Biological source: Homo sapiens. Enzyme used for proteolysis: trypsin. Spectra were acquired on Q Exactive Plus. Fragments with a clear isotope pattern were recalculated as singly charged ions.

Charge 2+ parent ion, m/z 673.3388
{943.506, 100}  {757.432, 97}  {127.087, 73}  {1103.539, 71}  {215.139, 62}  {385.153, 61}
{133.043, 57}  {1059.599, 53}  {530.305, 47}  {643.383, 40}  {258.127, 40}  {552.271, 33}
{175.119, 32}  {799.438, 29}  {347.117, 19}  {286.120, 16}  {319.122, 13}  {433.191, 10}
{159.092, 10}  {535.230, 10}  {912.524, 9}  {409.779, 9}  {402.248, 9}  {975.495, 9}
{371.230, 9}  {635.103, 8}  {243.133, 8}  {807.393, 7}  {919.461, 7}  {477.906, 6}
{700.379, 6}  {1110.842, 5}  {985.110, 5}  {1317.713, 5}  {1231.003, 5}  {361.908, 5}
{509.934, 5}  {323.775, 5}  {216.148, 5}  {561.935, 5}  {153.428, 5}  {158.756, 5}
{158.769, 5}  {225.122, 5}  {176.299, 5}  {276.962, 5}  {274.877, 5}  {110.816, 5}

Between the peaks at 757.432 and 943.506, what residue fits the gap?
Observed 186.074, residue mass 186.079, matched to tryptophan (W).

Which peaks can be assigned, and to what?
* 175.119 = y1 +R
* 402.248 = y3 +NI
* 530.305 = y4 +Q
* 643.383 = y5 +L
* 757.432 = y6 +N
* 943.506 = y7 +W
* 1103.539 = y8 +C[Carbamidomethyl]
* 552.271 = y8++
* 243.133 = b2 +EI
* 225.122 = b2-H2O
* 385.153 = b3-H2O
* 215.139 = a2
* 319.122 = internal-C[Carbamidomethyl]W-CO
* 347.117 = internal-C[Carbamidomethyl]W
* 133.043 = Imm-C(cam)
* 159.092 = Imm-W

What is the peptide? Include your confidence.
EIC[Carbamidomethyl]WNLQNIR [firm]

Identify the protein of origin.
Serrate RNA effector molecule homolog (SRRT, Q9BXP5), residues 477 to 486.

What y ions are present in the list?
y1, y3, y4, y5, y6, y7 and y8.

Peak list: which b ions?
b2.